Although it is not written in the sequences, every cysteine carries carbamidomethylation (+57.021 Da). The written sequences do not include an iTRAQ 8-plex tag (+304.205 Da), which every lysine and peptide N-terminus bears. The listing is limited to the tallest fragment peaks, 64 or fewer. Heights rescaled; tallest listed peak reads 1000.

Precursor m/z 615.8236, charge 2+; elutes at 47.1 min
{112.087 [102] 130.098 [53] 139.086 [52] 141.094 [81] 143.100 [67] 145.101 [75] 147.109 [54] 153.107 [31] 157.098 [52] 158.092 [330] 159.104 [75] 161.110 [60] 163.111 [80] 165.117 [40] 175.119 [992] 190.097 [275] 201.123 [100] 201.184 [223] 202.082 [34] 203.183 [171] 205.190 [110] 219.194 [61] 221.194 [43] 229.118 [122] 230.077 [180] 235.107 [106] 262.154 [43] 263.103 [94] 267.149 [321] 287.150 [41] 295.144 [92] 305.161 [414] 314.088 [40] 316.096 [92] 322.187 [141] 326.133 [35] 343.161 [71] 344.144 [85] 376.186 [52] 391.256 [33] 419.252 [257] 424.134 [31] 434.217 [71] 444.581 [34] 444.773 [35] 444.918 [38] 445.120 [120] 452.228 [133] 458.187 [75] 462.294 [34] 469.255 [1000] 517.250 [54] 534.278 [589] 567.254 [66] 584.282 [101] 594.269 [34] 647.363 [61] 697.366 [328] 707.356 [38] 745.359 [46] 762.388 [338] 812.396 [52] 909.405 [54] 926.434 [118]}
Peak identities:
| m/z | ion |
|---|---|
| 175.119 | y1 |
| 322.187 | y2 |
| 469.255 | y3 |
| 584.282 | y4 |
| 697.366 | y5 |
| 812.396 | y6 |
| 419.252 | b1 |
| 534.278 | b2 |
| 647.363 | b3 |
| 762.388 | b4 |
| 158.092 | y1-NH3 |
| 305.161 | y2-NH3 |
| 452.228 | y3-NH3 |
| 567.254 | y4-NH3 |
| 517.250 | b2-NH3 |
| 745.359 | b4-NH3 |
| 391.256 | a1 |
| 201.123 | int(DI-CO) |
| 229.118 | int(DI) |
| 235.107 | int(DF-CO) |
| 263.103 | int(DF) |
| 267.149 | int(FF-CO) |
| 295.144 | int(FF) |
| 344.144 | int(DID) |
| 376.186 | int(IDF) |
| 112.087 | imm R-NH3 |
Best hit: NDIDFFR
How sure: near certain, 99%
Formula: C49[13C]7H83N14[15N]O16 | Calculated monoisotopic mass: 1229.6347 Da | Explained intensity: 68% | Bond coverage: 6 of 6 | Precursor neutral mass: 1229.633 Da

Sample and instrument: Taxon: Rattus rattus. Recorded for this sample: material: INS-1E insulinoma cells; strain: INS-1E. Enzyme: trypsin. Fragment spectra were generated by HCD and measured on LTQ Orbitrap Velos.